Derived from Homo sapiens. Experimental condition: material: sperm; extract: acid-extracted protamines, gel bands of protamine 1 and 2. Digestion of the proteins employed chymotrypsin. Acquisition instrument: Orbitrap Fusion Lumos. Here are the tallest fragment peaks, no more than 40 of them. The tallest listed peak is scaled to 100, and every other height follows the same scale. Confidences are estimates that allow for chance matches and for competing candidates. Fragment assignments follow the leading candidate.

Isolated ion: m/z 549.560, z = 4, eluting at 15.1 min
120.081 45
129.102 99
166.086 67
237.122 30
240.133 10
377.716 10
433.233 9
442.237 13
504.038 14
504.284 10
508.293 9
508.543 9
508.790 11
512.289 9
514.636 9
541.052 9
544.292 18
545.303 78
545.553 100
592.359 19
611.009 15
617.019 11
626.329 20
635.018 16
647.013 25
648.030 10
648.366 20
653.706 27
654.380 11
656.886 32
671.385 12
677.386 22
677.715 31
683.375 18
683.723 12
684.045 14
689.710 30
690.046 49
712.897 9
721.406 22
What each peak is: 545.553 (p-17^4 isotope); 129.102 (b2^2); 545.303 (p-17^4); 166.086 (y1); 690.046 (y17^3 isotope); 120.081 (F immonium); 656.886 (b11^2); 677.715 (b17^3 isotope); 237.122 (y2); 689.710 (y17^3); 653.706 (b16^3); 647.013 (y16^3); 721.406 (b12^2); 677.386 (b17^3); 626.329 (y5); 648.366 (b11-17^2); 592.359 (b10^2); 611.009 (b15^3); 442.237 (y7^2); 377.716 (y6^2); 433.233 (y7-18^2); 712.897 (b12-17^2); 512.289 (y4)
Assignment: KKEKARVITEEEKNFKAF
Match probability: 99%
Molecular formula: C99H163N27O29
Monoisotopic mass: 2194.2110 Da
Explained intensity: 79%
Bond coverage: 10 of 17
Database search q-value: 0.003
From protein: Large ribosomal subunit protein eL13 (RPL13, P26373)
Position in protein: 162-179
Observed mass: 2194.211 Da
Order not fixed by the main ion series: E3-E10